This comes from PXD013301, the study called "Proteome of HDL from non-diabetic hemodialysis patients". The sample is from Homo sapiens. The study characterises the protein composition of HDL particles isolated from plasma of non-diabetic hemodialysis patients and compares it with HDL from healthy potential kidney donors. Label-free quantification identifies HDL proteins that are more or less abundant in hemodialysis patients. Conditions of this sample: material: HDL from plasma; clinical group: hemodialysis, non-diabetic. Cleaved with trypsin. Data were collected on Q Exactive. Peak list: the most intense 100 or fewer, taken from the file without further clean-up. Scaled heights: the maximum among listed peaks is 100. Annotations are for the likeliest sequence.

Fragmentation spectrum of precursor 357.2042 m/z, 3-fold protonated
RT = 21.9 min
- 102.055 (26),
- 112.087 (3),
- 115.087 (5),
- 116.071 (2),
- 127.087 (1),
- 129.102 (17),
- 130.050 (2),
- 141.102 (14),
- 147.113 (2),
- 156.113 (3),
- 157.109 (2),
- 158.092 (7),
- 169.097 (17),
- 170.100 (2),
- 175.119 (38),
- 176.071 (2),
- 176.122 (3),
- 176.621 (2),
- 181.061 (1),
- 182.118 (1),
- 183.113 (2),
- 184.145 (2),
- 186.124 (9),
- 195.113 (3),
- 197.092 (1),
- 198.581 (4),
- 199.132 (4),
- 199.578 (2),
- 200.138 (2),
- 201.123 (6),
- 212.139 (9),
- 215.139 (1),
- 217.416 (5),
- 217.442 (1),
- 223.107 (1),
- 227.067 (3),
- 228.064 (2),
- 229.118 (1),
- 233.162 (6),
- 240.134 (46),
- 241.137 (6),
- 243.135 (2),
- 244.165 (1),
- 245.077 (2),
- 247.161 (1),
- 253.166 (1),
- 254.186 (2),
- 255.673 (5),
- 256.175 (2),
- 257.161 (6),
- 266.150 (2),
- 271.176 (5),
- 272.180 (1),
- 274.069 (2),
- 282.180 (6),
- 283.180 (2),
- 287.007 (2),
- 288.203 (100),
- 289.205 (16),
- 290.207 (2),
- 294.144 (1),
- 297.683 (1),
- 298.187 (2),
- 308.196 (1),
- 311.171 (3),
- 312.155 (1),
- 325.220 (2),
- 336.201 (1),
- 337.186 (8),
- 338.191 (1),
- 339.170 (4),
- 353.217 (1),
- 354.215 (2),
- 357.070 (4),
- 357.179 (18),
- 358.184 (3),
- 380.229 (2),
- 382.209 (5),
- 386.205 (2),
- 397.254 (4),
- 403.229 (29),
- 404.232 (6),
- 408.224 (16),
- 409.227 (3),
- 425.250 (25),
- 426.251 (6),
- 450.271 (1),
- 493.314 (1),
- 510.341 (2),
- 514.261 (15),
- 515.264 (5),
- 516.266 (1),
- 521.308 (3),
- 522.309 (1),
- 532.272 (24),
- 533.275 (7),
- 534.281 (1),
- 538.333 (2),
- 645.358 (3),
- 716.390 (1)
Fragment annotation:
* 175.119 = y1
* 288.203 = y2
* 403.229 = y3
* 532.272 = y4
* 645.358 = y5
* 716.390 = y6
* 257.161 = b2
* 354.215 = b3
* 425.250 = b4
* 538.333 = b5
* 157.109 = y1-H2O
* 158.092 = y1-NH3
* 271.176 = y2-NH3
* 386.205 = y3-NH3
* 514.261 = y4-H2O
* 240.134 = b2-NH3
* 336.201 = b3-H2O
* 337.186 = b3-NH3
* 169.097 = b3-NH3++
* 408.224 = b4-NH3
* 521.308 = b5-NH3
* 397.254 = a4
* 510.341 = a5
* 201.123 = internal DL-CO
* 215.139 = internal LE-CO
* 227.067 = internal ED-H2O
* 229.118 = internal DL
* 243.135 = internal LE
* 245.077 = internal ED
* 282.180 = internal PAL
* 102.055 = imm(E)
* 112.087 = imm(R-NH3)
* 176.122 = y1 isotope
* 241.137 = b2-NH3 isotope
* 272.180 = y2-NH3 isotope
* 289.205 = y2 isotope
* 290.207 = y2 2nd isotope
* 338.191 = b3-NH3 isotope
* 404.232 = y3 isotope
* 409.227 = b4-NH3 isotope
* 426.251 = b4 isotope
* 515.264 = y4-H2O isotope
* 516.266 = y4-H2O 2nd isotope
* 522.309 = b5-NH3 isotope
* 533.275 = y4 isotope
* 534.281 = y4 2nd isotope
Interpretation: [+57.0215]-AKPALEDLR
Estimated confidence: 0.65
Also possible: AK[+57.0215]PALEDLR [0.10]
These differ only in where the modification sits.
Observed mass: 1068.591 Da